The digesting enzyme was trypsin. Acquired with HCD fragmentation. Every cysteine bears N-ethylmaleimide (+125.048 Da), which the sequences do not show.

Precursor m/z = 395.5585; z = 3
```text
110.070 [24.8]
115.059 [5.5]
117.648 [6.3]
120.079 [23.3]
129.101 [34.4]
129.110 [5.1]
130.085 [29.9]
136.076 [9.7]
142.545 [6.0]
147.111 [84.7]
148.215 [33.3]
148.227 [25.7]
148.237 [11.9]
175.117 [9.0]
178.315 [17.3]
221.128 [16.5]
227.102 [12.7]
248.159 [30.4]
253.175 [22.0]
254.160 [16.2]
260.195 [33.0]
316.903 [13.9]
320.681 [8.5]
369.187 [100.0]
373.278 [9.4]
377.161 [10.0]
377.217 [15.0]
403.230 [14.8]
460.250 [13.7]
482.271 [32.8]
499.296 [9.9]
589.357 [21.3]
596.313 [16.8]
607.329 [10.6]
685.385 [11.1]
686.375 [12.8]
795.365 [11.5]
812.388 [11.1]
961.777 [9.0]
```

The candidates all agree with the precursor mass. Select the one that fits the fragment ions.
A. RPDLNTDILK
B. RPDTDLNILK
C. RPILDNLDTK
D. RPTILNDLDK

Answer: A (RPDLNTDILK). Number of matched b and y ions: 9 for A, 6 for B, 3 for C and 2 for D.

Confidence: high, 99%
Annotated peaks: 129.101 y(1)-H2O | 130.085 y(1)-NH3 | 147.111 y(1) | 254.160 b(2) | 260.195 y(2) | 369.187 b(3) | 373.278 y(3) | 482.271 b(4) | 589.357 y(5) | 596.313 b(5) | 685.385 y(6)-H2O | 686.375 y(6)-NH3 | 795.365 b(7)-NH3 | 812.388 b(7)